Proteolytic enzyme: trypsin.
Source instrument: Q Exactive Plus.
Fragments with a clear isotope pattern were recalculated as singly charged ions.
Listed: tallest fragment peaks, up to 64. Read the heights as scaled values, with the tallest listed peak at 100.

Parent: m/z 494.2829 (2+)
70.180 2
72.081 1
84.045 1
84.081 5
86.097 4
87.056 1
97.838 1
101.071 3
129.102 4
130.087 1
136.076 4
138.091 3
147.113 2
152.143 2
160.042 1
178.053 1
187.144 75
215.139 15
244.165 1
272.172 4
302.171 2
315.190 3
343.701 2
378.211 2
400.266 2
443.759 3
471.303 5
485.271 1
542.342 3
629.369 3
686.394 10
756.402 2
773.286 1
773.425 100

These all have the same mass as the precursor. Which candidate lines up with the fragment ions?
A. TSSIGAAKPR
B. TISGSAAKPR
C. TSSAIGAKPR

B, TISGSAAKPR.

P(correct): 99%
Peaks accounted for: imm(K-NH3) at 84.08, imm(L/I) at 86.10, a2 at 187.14, b2 at 215.14, y2 at 272.17, b3 at 302.17, y6^2 at 315.19, y7^2 at 343.70, y8-H2O^2 at 378.21, y3 at 400.27, y9^2 at 443.76, y4 at 471.30, y5 at 542.34, y6 at 629.37, y7 at 686.39, y8-NH3 at 756.40, y8 at 773.43